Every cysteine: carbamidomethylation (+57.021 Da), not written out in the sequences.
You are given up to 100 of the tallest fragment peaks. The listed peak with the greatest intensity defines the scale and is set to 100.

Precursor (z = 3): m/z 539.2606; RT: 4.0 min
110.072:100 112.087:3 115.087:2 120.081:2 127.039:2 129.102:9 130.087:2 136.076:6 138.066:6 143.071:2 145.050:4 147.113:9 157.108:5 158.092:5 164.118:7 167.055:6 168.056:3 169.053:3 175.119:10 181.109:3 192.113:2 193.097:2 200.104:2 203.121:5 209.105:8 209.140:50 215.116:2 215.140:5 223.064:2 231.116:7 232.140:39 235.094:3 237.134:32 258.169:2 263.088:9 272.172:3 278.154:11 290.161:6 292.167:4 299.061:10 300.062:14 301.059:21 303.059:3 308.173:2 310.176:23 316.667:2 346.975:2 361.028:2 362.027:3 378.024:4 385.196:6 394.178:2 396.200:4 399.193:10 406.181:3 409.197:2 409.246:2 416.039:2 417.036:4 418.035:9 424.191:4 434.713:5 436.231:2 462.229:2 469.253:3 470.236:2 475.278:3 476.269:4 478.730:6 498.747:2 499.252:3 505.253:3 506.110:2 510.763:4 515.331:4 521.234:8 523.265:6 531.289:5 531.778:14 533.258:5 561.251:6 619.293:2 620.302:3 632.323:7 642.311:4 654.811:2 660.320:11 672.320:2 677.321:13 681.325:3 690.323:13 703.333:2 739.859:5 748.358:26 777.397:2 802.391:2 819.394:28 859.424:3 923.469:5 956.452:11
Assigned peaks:
| m/z | ion |
|---|---|
| 110.072 | imm(H) |
| 112.087 | imm(R-NH3) |
| 157.108 | y1-H2O+ |
| 158.092 | y1-NH3+ |
| 175.119 | y1+ |
| 181.109 | internal-HA-CO |
| 200.104 | internal-AAG |
| 209.105 | internal-HA |
| 209.140 | a2+ |
| 215.116 | y2-NH3+ |
| 232.140 | y2+ |
| 237.134 | b2+ |
| 290.161 | b3-H2O+ |
| 308.173 | b3+ |
| 399.193 | b8++ |
| 434.713 | b9++ |
| 436.231 | b5+ |
| 470.236 | b10++ |
| 478.730 | y10++ |
| 498.747 | b11++ |
| 505.253 | b6-H2O+ |
| 521.234 | y5+ |
| 523.265 | b6+ |
| 533.258 | precursor-H2O+++ |
| 619.293 | y13++ |
| 620.302 | y6+ |
| 632.323 | a7+ |
| 642.311 | b7-H2O+ |
| 654.811 | y14++ |
| 660.320 | b7+ |
| 677.321 | y7+ |
| 681.325 | y15-H2O++ |
| 690.323 | y15++ |
| 739.859 | y16++ |
| 748.358 | y8+ |
| 819.394 | y9+ |
| 956.452 | y10+ |
Putative peptide: HVAAGSHHAAGVSSDGR (99%)
Formula: C65H102N26O23 | Monoisotopic mass: 1614.7611 Da | Matched intensity: 60% | Bonds covered: 14 of 16 | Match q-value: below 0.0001 | Source protein: Uncharacterized protein (CHLRE_10g440550v5, A0A2K3DAH4) | Residues: 499-515 | Taxon: Chlamydomonas reinhardtii | Neutral mass: 1614.760 Da | Order not shown by the fragments: S13-D15

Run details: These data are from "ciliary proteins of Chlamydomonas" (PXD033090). The origin of the sample is Chlamydomonas reinhardtii. Experimental condition: strain: 21gr (CC-1690, mt+); genotype: wild type; material: cilia. Protease for the digest: trypsin. Peptides were fragmented with HCD and the spectra were recorded on Q Exactive HF.